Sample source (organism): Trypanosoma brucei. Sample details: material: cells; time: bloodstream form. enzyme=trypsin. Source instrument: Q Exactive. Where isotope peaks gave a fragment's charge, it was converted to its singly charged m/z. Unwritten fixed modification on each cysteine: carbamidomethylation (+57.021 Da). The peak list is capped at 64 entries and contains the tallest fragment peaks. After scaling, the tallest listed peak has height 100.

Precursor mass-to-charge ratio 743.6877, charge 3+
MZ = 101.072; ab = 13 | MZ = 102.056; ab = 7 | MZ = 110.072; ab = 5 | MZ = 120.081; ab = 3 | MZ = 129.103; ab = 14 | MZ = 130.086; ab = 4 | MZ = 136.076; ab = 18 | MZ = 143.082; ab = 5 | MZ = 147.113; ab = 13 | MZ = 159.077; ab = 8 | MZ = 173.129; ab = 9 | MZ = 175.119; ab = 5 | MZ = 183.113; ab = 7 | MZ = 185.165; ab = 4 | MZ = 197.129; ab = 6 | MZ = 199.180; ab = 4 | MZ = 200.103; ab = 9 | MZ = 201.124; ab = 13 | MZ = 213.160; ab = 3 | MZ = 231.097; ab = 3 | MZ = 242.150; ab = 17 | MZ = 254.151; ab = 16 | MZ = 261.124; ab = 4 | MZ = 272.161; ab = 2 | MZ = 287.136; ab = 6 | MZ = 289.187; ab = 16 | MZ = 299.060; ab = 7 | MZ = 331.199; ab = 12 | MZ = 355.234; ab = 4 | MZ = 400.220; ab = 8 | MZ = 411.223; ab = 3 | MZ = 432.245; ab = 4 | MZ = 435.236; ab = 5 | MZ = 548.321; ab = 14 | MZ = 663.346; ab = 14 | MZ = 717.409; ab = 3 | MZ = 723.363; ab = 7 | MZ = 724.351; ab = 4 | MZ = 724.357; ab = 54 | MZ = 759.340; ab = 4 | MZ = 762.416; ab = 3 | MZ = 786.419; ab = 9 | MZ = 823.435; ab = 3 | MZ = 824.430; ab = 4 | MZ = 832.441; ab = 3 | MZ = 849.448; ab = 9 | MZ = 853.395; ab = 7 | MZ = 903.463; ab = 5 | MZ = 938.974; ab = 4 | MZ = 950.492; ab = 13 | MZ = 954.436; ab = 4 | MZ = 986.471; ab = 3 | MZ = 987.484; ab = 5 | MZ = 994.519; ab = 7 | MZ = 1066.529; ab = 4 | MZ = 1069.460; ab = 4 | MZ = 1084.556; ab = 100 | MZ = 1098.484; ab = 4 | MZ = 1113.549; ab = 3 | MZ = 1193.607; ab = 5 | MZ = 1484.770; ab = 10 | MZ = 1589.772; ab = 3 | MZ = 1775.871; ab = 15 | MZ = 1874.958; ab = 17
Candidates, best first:
- LYHTDEQQTYTSVDLPYR | 99%
Mods: none
Monoisotopic mass: 2228.0386 Da
From protein: Acid phosphatase, putative (Tb10.6k15.3720, Q38AR1)
Taxon: Trypanosoma brucei
Residues whose order the peaks leave open: L1-E6, Q7-T9, P16-Y17
Peak labels:
101.072: Imm-Q
102.056: Imm-E
110.072: Imm-H
136.076: Imm-Y
175.119: y1
435.236: y3
548.321: y4
663.346: y5
759.340: b6
762.416: y6
849.448: y7
950.492: y8
1098.484: b9-H2O
1113.549: y9